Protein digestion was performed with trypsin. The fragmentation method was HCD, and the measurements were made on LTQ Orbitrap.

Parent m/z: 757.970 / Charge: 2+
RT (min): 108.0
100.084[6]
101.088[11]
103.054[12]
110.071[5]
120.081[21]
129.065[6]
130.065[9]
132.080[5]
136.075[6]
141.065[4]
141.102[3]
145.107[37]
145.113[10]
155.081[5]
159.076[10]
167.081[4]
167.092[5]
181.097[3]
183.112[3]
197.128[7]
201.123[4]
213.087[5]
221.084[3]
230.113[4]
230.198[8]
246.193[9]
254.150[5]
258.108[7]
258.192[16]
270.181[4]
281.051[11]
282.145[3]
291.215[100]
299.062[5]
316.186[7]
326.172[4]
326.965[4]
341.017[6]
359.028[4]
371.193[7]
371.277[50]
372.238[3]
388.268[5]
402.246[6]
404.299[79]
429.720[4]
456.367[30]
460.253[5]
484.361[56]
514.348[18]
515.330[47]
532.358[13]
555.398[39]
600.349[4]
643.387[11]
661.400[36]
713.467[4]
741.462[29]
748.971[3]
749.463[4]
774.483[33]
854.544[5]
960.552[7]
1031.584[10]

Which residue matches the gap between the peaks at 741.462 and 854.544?
gap=113.082; residue=leucine or isoleucine (L/I); residue mass=113.084

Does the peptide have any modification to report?
Yes. Modification(s): an iTRAQ 4-plex tag on the N-terminus, carbamidomethylation on E5 and an iTRAQ 4-plex tag on K10.

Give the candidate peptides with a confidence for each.
[+144.1021]-ILLAE[+57.0215]LEQLK[+144.1021]
Reliability: 90%

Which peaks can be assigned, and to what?
291.22 (y(1)) | 404.30 (y(2)) | 484.36 (b(3)) | 371.28 (b(2)) | 515.33 (y(3)-NH3) | 555.40 (b(4)) | 661.40 (y(4)) | 774.48 (y(5)) | 456.37 (a(3)) | 741.46 (b(5)) | 514.35 (y(3)-H2O) | 258.19 (b(1)) | 532.36 (y(3)) | 643.39 (y(4)-H2O) | 1031.58 (y(7)) | 230.20 (a(1)) | 258.11 (internal AE[+57.0215]) | 960.55 (y(6)) | 371.19 (internal LAE[+57.0215]) | 854.54 (b(6)) | 230.11 (internal AE[+57.0215]-CO) | 713.47 (a(5)) | 749.46 (prec-NH3++) | 748.97 (prec-H2O++)

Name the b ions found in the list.
b1, b2, b3, b4, b5 and b6.